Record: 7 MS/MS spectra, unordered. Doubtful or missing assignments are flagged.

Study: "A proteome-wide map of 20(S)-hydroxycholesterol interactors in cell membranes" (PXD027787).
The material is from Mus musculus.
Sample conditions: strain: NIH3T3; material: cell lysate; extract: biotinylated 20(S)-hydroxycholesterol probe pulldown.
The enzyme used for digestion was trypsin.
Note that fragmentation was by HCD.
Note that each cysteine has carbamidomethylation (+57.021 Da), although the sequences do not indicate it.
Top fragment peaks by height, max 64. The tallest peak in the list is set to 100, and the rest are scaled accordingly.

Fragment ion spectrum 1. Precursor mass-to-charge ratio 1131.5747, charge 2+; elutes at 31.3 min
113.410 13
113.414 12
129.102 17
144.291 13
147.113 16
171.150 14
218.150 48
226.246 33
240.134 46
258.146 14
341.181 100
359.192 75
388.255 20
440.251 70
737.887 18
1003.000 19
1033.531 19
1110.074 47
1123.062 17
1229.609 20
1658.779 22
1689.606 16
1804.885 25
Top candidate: [Carbamyl]-TITVSQDEGVRPSTTMQGLAK
ID confidence: 0.40
Peaks accounted for:
113.410 13 unassigned
113.414 12 unassigned
129.102 17 y1-H2O
144.291 13 unassigned
147.113 16 y1
171.150 14 unassigned
218.150 48 y2
226.246 33 unassigned
240.134 46 b2-H2O
258.146 14 b2
341.181 100 b3-H2O
359.192 75 b3
388.255 20 y4
440.251 70 b4-H2O
737.887 18 y14²⁺
1003.000 19 y19²⁺
1033.531 19 y10
1110.074 47 unassigned
1123.062 17 prec-NH3²⁺
1229.609 20 b11
1658.779 22 unassigned
1689.606 16 unassigned
1804.885 25 y17

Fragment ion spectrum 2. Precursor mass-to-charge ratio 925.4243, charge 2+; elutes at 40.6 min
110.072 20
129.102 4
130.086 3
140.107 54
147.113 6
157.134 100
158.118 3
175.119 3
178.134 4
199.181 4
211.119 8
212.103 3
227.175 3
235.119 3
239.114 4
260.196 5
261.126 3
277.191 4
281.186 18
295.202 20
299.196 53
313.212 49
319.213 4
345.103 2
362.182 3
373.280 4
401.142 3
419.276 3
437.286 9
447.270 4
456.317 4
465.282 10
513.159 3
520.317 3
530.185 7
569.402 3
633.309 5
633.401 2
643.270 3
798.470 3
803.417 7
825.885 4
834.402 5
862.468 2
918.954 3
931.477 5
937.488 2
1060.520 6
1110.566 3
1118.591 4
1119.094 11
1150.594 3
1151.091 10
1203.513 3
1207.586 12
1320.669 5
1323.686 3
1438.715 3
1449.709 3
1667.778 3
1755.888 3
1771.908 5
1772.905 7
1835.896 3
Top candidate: [Carbamyl]-DNQELFEQGLSFSHR
ID confidence: 0.25
Peaks accounted for:
110.072 20 H immonium
129.102 4 unassigned
130.086 3 unassigned
140.107 54 unassigned
147.113 6 unassigned
157.134 100 unassigned
158.118 3 unassigned
175.119 3 y1
178.134 4 unassigned
199.181 4 unassigned
211.119 8 unassigned
212.103 3 unassigned
227.175 3 unassigned
235.119 3 unassigned
239.114 4 unassigned
260.196 5 unassigned
261.126 3 unassigned
277.191 4 unassigned
281.186 18 unassigned
295.202 20 unassigned
299.196 53 unassigned
313.212 49 unassigned
319.213 4 unassigned
345.103 2 unassigned
362.182 3 unassigned
373.280 4 unassigned
401.142 3 b3
419.276 3 unassigned
437.286 9 unassigned
447.270 4 unassigned
456.317 4 unassigned
465.282 10 unassigned
513.159 3 b4-NH3
520.317 3 unassigned
530.185 7 b4
569.402 3 unassigned
633.309 5 y5
633.401 2 unassigned
643.270 3 b5
798.470 3 unassigned
803.417 7 y7
825.885 4 unassigned
834.402 5 unassigned
862.468 2 unassigned
918.954 3 unassigned
931.477 5 y8
937.488 2 unassigned
1060.520 6 y9
1110.566 3 unassigned
1118.591 4 unassigned
1119.094 11 unassigned
1150.594 3 unassigned
1151.091 10 unassigned
1203.513 3 unassigned
1207.586 12 y10
1320.669 5 y11
1323.686 3 unassigned
1438.715 3 unassigned
1449.709 3 y12
1667.778 3 unassigned
1755.888 3 unassigned
1771.908 5 unassigned
1772.905 7 unassigned
1835.896 3 unassigned

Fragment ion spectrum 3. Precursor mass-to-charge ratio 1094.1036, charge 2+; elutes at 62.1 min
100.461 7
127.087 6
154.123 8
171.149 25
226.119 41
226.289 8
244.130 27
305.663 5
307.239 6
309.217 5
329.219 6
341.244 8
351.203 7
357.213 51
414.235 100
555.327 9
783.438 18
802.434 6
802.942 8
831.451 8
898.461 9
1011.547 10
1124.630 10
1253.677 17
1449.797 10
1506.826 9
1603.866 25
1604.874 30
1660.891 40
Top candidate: [Carbamyl]-TVLGIGPGPVELIDEVTGHLK
ID confidence: 0.90
Share of listed intensity explained: 83%
Peaks accounted for:
100.461 7 unassigned
127.087 6 unassigned
154.123 8 unassigned
171.149 25 unassigned
226.119 41 b2-H2O
226.289 8 unassigned
244.130 27 b2
305.663 5 unassigned
307.239 6 unassigned
309.217 5 unassigned
329.219 6 a3
341.244 8 unassigned
351.203 7 PGPV internal
357.213 51 b3
414.235 100 b4
555.327 9 y5
783.438 18 y7
802.434 6 y15²⁺
802.942 8 y15²⁺ 13C
831.451 8 unassigned
898.461 9 y8
1011.547 10 y9
1124.630 10 y10
1253.677 17 y11
1449.797 10 y13
1506.826 9 y14
1603.866 25 y15
1604.874 30 y15 13C
1660.891 40 y16

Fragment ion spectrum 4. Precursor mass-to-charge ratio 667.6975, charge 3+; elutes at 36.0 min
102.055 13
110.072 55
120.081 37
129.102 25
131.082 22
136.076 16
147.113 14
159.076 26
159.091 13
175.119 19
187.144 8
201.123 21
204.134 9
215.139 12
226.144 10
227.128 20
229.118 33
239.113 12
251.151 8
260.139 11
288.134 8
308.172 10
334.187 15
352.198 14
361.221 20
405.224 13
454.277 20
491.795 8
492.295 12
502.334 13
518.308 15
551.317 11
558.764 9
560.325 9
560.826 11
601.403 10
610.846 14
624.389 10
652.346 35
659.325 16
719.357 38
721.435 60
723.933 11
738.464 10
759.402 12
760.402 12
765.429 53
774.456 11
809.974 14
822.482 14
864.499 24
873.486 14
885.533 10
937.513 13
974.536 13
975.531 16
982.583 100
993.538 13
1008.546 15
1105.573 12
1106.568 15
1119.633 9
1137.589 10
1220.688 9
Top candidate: KAFTGFIVEADTPGIHIGK
ID confidence: 0.99
Share of listed intensity explained: 41%
Peaks accounted for:
102.055 13 E immonium
110.072 55 H immonium
120.081 37 F immonium
129.102 25 y1-H2O
131.082 22 unassigned
136.076 16 unassigned
147.113 14 y1
159.076 26 unassigned
159.091 13 unassigned
175.119 19 unassigned
187.144 8 unassigned
201.123 21 unassigned
204.134 9 y2
215.139 12 unassigned
226.144 10 unassigned
227.128 20 unassigned
229.118 33 unassigned
239.113 12 unassigned
251.151 8 unassigned
260.139 11 unassigned
288.134 8 unassigned
308.172 10 GIH internal
334.187 15 unassigned
352.198 14 unassigned
361.221 20 y7²⁺
405.224 13 PGIH internal
454.277 20 y4
491.795 8 unassigned
492.295 12 unassigned
502.334 13 unassigned
518.308 15 PGIHI internal
551.317 11 unassigned
558.764 9 unassigned
560.325 9 unassigned
560.826 11 unassigned
601.403 10 unassigned
610.846 14 unassigned
624.389 10 unassigned
652.346 35 b6
659.325 16 unassigned
719.357 38 unassigned
721.435 60 y7
723.933 11 unassigned
738.464 10 unassigned
759.402 12 unassigned
760.402 12 unassigned
765.429 53 b7
774.456 11 unassigned
809.974 14 unassigned
822.482 14 y8
864.499 24 b8
873.486 14 unassigned
885.533 10 unassigned
937.513 13 y9
974.536 13 unassigned
975.531 16 b9-H2O
982.583 100 unassigned
993.538 13 b9
1008.546 15 y10
1105.573 12 unassigned
1106.568 15 unassigned
1119.633 9 unassigned
1137.589 10 y11
1220.688 9 unassigned

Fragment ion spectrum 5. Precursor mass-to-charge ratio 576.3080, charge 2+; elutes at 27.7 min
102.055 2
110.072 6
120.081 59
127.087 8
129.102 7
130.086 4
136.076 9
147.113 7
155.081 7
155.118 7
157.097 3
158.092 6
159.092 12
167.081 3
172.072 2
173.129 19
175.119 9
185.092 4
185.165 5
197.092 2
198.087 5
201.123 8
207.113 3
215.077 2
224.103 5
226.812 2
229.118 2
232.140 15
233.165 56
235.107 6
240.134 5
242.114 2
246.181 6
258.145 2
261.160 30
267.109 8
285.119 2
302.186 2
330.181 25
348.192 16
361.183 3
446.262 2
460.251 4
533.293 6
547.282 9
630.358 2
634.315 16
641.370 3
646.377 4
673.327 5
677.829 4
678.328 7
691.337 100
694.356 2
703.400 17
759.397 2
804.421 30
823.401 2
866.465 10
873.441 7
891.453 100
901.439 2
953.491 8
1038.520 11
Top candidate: LFSIGSSVEGR
ID confidence: 0.99
Share of listed intensity explained: 75%
Peaks accounted for:
102.055 2 E immonium
110.072 6 unassigned
120.081 59 F immonium
127.087 8 unassigned
129.102 7 unassigned
130.086 4 unassigned
136.076 9 unassigned
147.113 7 unassigned
155.081 7 unassigned
155.118 7 unassigned
157.097 3 unassigned
158.092 6 y1-NH3
159.092 12 unassigned
167.081 3 unassigned
172.072 2 unassigned
173.129 19 SI-CO internal
175.119 9 y1
185.092 4 unassigned
185.165 5 unassigned
197.092 2 unassigned
198.087 5 unassigned
201.123 8 SI internal
207.113 3 FS-CO internal
215.077 2 unassigned
224.103 5 unassigned
226.812 2 unassigned
229.118 2 VE internal
232.140 15 y2
233.165 56 a2
235.107 6 FS internal
240.134 5 SIG-H2O internal
242.114 2 unassigned
246.181 6 unassigned
258.145 2 SIG internal
261.160 30 b2
267.109 8 unassigned
285.119 2 unassigned
302.186 2 unassigned
330.181 25 b3-H2O
348.192 16 b3
361.183 3 y3
446.262 2 unassigned
460.251 4 y4
533.293 6 unassigned
547.282 9 y5
630.358 2 unassigned
634.315 16 y6
641.370 3 unassigned
646.377 4 unassigned
673.327 5 y7-H2O
677.829 4 unassigned
678.328 7 unassigned
691.337 100 y7
694.356 2 unassigned
703.400 17 unassigned
759.397 2 unassigned
804.421 30 y8
823.401 2 unassigned
866.465 10 unassigned
873.441 7 y9-H2O
891.453 100 y9
901.439 2 unassigned
953.491 8 unassigned
1038.520 11 y10

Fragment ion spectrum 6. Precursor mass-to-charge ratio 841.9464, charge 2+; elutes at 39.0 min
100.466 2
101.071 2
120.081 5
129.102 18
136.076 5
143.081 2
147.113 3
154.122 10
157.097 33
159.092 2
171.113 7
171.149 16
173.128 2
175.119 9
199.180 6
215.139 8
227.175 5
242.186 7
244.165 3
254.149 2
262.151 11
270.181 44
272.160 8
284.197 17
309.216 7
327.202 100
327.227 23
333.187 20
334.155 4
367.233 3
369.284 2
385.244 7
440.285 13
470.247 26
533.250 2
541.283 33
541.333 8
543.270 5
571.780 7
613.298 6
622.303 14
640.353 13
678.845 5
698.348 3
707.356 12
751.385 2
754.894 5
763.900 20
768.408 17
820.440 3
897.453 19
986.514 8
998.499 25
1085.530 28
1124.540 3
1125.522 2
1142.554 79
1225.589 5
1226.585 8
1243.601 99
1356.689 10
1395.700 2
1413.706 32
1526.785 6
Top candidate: [Carbamyl]-LLGLTGSTEQVAHASR
ID confidence: 0.85
Share of listed intensity explained: 87%
Peaks accounted for:
100.466 2 unassigned
101.071 2 Q immonium
120.081 5 unassigned
129.102 18 a1
136.076 5 unassigned
143.081 2 unassigned
147.113 3 unassigned
154.122 10 unassigned
157.097 33 b1
159.092 2 unassigned
171.113 7 LG internal
171.149 16 unassigned
173.128 2 unassigned
175.119 9 y1
199.180 6 unassigned
215.139 8 LT internal
227.175 5 unassigned
242.186 7 a2
244.165 3 unassigned
254.149 2 GLT-H2O internal
262.151 11 y2
270.181 44 b2
272.160 8 GLT internal
284.197 17 LGL internal
309.216 7 unassigned
327.202 100 b3
327.227 23 unassigned
333.187 20 y3
334.155 4 unassigned
367.233 3 unassigned
369.284 2 unassigned
385.244 7 LGLT internal
440.285 13 b4
470.247 26 y4
533.250 2 unassigned
541.283 33 y5
541.333 8 b5
543.270 5 y10²⁺
571.780 7 y11²⁺
613.298 6 y12-H2O²⁺
622.303 14 y12²⁺
640.353 13 y6
678.845 5 y13²⁺
698.348 3 y14-H2O²⁺
707.356 12 y14²⁺
751.385 2 y7-NH3
754.894 5 b15²⁺
763.900 20 y15²⁺
768.408 17 y7
820.440 3 unassigned
897.453 19 y8
986.514 8 unassigned
998.499 25 y9
1085.530 28 y10
1124.540 3 y11-H2O
1125.522 2 y11-NH3
1142.554 79 y11
1225.589 5 y12-H2O
1226.585 8 y12-NH3
1243.601 99 y12
1356.689 10 y13
1395.700 2 y14-H2O
1413.706 32 y14
1526.785 6 y15

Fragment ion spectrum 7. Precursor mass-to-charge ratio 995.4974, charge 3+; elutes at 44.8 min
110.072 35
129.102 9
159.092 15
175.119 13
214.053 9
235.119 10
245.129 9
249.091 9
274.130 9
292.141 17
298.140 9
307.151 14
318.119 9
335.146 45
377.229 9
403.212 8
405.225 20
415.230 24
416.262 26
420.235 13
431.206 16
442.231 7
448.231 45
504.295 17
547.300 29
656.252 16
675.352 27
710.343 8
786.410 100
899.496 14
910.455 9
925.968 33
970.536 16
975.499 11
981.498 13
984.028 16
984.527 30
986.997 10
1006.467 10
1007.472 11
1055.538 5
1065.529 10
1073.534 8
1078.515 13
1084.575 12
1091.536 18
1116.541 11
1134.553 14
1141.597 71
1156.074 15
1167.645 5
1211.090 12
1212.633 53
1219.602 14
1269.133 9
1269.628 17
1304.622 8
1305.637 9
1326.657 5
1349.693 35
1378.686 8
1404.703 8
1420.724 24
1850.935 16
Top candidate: [Carbamyl]-GPHLVQSDGTVPFWAHAGNAIPSADQIR
ID confidence: 0.85
Share of listed intensity explained: 69%
Peaks accounted for:
110.072 35 H immonium
129.102 9 unassigned
159.092 15 W immonium
175.119 13 y1
214.053 9 unassigned
235.119 10 PH internal
245.129 9 PF internal
249.091 9 unassigned
274.130 9 unassigned
292.141 17 unassigned
298.140 9 unassigned
307.151 14 a3
318.119 9 unassigned
335.146 45 b3
377.229 9 unassigned
403.212 8 unassigned
405.225 20 unassigned
415.230 24 unassigned
416.262 26 y3
420.235 13 a4
431.206 16 PFW internal
442.231 7 unassigned
448.231 45 b4
504.295 17 unassigned
547.300 29 b5
656.252 16 unassigned
675.352 27 b6
710.343 8 PFWAHA internal
786.410 100 y7
899.496 14 y8
910.455 9 unassigned
925.968 33 y17²⁺
970.536 16 y9
975.499 11 y18²⁺
981.498 13 unassigned
984.028 16 unassigned
984.527 30 unassigned
986.997 10 unassigned
1006.467 10 unassigned
1007.472 11 unassigned
1055.538 5 unassigned
1065.529 10 unassigned
1073.534 8 unassigned
1078.515 13 unassigned
1084.575 12 y10
1091.536 18 b21-NH3²⁺
1116.541 11 b11-H2O
1134.553 14 b11
1141.597 71 y11
1156.074 15 unassigned
1167.645 5 unassigned
1211.090 12 y23-NH3²⁺
1212.633 53 y12
1219.602 14 y23²⁺
1269.133 9 y24²⁺
1269.628 17 y24²⁺ 13C
1304.622 8 unassigned
1305.637 9 unassigned
1326.657 5 unassigned
1349.693 35 y13
1378.686 8 b13
1404.703 8 unassigned
1420.724 24 y14
1850.935 16 y17